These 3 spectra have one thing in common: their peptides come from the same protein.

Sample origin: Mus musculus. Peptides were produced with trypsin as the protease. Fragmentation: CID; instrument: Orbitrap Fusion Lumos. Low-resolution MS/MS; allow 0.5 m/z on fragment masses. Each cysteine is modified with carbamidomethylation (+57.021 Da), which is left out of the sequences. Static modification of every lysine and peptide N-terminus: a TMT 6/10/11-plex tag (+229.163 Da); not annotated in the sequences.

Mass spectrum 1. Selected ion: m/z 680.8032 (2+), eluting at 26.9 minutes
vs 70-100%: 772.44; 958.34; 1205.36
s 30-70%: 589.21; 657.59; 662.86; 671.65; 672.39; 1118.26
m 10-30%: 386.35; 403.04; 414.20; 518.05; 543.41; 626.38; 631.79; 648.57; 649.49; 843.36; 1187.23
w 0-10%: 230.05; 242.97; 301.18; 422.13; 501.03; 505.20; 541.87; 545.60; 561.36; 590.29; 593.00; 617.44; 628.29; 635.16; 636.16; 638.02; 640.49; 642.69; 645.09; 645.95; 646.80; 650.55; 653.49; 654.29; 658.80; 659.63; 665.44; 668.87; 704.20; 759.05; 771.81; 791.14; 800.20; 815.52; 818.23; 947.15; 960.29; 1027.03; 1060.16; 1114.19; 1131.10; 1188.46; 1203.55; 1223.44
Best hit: ALENDADCSH [confident]
Explained peaks: y2 at 242.97 | b1 at 301.18 | a2 at 386.35 | y3 at 403.04 | b2 at 414.20 | y4 at 518.05 | b3 at 543.41 | y5 at 589.21 | y5 isotope at 590.29 | b4 at 657.59 | prec-H2O 2+ at 671.65 | y6 at 704.20 | b5 at 772.44 | y7-H2O at 800.20 | y7 at 818.23 | b6 at 843.36 | y8 at 947.15 | b7 at 958.34 | y9 at 1060.16 | b8 at 1118.26 | b9-H2O at 1187.23 | b9 at 1205.36

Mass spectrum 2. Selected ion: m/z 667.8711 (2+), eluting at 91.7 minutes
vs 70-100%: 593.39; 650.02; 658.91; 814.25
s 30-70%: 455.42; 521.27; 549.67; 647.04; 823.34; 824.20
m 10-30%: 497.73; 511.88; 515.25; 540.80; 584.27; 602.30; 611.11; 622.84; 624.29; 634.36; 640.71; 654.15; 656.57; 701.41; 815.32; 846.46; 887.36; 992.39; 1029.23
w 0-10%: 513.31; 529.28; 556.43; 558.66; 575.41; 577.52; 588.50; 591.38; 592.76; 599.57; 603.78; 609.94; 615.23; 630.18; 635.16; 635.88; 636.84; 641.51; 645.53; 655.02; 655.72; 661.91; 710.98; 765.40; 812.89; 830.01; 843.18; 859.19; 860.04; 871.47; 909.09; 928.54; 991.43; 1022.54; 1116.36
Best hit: EGITAIGGTSSI [confident]
Explained peaks: y6 at 521.27 | b3 at 529.28 | a4 at 602.30 | y7 at 634.36 | prec-H2O 2+ at 658.91 | b5 at 701.41 | b7 at 871.47 | b8 at 928.54

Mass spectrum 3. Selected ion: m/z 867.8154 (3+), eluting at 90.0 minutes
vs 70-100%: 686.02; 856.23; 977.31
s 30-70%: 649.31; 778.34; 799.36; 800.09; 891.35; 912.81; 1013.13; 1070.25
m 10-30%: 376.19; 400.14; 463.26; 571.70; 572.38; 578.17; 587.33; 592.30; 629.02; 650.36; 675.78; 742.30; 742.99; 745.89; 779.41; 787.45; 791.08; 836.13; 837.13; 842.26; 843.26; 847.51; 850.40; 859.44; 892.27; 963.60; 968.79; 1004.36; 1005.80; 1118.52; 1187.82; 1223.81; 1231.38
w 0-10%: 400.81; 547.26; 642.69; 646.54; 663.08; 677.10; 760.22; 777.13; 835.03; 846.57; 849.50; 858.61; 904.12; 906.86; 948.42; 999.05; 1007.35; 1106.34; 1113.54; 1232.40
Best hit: KPDNNDIDLNLLEGESK [confident]
Explained peaks: y1 at 376.19 | b3 2+ at 400.14 | y2 at 463.26 | b6 2+ at 571.70 | b1 at 587.33 | y3 at 592.30 | y4 at 649.31 | y4 isotope at 650.36 | b8 2+ at 686.02 | b9 2+ at 742.30 | y5 at 778.34 | y5 isotope at 779.41 | b10 2+ or b3 at 799.36 | b11 2+ at 856.23 | y6 at 891.35 | y6 isotope at 892.27 | b12 2+ at 912.81 | b13 2+ at 977.31 | y16-H2O 2+ at 999.05 | b14 2+ at 1005.80 | b15 2+ at 1070.25 | b16 2+ at 1113.54 | y8 at 1118.52

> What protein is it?
Plastin-1 (Pls1, Q3V0K9).

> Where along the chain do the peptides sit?
EGITAIGGTSSI (100-111), ALENDADCSH (135-144), KPDNNDIDLNLLEGESK (381-397).

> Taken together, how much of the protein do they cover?
Residues covered: 39; residues in the protein: 630; coverage: 6%.